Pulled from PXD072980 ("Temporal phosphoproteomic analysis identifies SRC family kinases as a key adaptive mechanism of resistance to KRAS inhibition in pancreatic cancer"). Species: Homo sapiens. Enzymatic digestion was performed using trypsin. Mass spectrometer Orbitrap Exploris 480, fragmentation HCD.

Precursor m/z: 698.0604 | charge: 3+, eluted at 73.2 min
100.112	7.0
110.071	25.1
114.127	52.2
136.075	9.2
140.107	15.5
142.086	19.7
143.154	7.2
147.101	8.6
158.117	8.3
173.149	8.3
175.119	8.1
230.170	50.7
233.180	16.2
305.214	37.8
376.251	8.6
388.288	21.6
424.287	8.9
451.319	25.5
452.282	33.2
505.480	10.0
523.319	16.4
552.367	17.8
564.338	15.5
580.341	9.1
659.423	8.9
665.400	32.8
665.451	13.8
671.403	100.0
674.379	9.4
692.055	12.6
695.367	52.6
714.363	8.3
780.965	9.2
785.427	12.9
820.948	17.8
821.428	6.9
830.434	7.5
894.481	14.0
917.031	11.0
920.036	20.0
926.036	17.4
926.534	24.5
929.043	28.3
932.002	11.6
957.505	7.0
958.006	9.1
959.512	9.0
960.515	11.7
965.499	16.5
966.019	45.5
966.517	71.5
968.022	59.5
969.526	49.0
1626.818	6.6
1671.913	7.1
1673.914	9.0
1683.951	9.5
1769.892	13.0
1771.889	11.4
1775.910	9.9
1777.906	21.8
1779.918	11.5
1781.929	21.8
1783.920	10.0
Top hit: [TMTpro]-FAGDK[TMTpro]GY[Phospho]LTK[TMTpro] [99%]
Calculated mass: 2091.1587 Da; Source protein: Protein S100-A10 (S100A10, P60903); Position in protein: 19-28; Protein's organism: Homo sapiens; Order not shown by the fragments: G6-Y7
Peaks accounted for: 695.37 b4, 305.21 whole tag, 452.28 b1, 665.40 prec-H3PO4+++, 451.32 y1, 552.37 y2, 820.95 y9++, 965.50 y5, 523.32 b2, 564.34 b5++, 665.45 y3, 785.43 y8++, 692.06 prec-H2O+++, 136.08 immonium Y, 580.34 b3, 424.29 a1, 714.36 b7++, 821.43 b9++